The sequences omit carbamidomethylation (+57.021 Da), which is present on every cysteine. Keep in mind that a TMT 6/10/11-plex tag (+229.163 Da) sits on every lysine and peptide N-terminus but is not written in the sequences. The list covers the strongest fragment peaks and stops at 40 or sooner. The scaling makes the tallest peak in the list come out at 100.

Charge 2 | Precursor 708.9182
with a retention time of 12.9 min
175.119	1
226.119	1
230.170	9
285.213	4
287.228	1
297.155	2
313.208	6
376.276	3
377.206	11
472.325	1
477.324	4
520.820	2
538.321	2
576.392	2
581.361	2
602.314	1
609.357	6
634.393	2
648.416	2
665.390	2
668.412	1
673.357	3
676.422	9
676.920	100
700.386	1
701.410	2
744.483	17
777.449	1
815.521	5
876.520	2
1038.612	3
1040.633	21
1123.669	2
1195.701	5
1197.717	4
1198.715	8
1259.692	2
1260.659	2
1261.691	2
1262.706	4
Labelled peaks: 376.276 is y1 +K | 477.324 is y2 +T | 576.392 is y3 +V | 744.483 is y5 +PA | 815.521 is y6 +A | 1040.633 is y8 +PQ | 520.820 is y8^2 | 377.206 is b1 +M[Oxidation] | 602.314 is b3 +PQ | 673.357 is b4 +A | 538.321 is b3-CH4SO | 609.357 is b4-CH4SO | 777.449 is b6-CH4SO | 876.520 is b7-CH4SO | 676.920 is parent-CH4SO^2 | 297.155 is int PQA | 230.170 is cleaved tag
Suggested sequence: M[Oxidation]PQAPAVTK
Confidence: very strong, 99%
Formula: C57[13C]8H111N13[15N]2O17S; Calculated monoisotopic mass: 1415.8212 Da; Backbone bonds with an ion: 6 of 8; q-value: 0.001; Observed mass: 1415.822 Da

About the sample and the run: Material from Chlamydomonas reinhardtii was analysed. Proteolysis: trypsin. Run on Orbitrap Fusion, fragmented with HCD.